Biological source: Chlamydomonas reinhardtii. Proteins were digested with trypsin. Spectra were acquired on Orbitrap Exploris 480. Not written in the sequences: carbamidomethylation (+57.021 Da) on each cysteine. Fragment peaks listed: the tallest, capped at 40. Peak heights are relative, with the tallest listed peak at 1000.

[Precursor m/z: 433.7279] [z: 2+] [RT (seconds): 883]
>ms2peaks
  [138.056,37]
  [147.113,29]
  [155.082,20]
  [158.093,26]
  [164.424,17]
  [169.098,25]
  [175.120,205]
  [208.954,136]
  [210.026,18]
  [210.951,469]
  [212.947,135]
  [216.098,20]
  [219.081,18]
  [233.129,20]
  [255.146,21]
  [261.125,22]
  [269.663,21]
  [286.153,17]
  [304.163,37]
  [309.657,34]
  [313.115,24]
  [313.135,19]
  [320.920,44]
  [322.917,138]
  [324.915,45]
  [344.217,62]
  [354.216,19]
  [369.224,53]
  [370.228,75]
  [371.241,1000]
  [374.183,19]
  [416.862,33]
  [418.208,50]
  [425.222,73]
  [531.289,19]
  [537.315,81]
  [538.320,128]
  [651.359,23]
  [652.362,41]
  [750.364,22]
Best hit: QSNPAPPR, 0.90
Modified residues: none; Molecular formula: C36H59N13O12; Precursor error: +0.7 ppm; Matched intensity: 14%; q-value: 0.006; Protein: Protoporphyrinogen oxidase (Ppx1, Q9T0P9); Residues: 280-287; Order not fixed by the main ion series: Q1-S2, P4-A5
Fragment matches:
- 175.12: y(1)
- 369.22: y(3)
- 537.32: y(5)
- 651.36: y(6)
- 216.10: b(2)
- 158.09: y(1)-NH3
- 255.15: y(2)-NH3
- 313.12: b(3)-NH3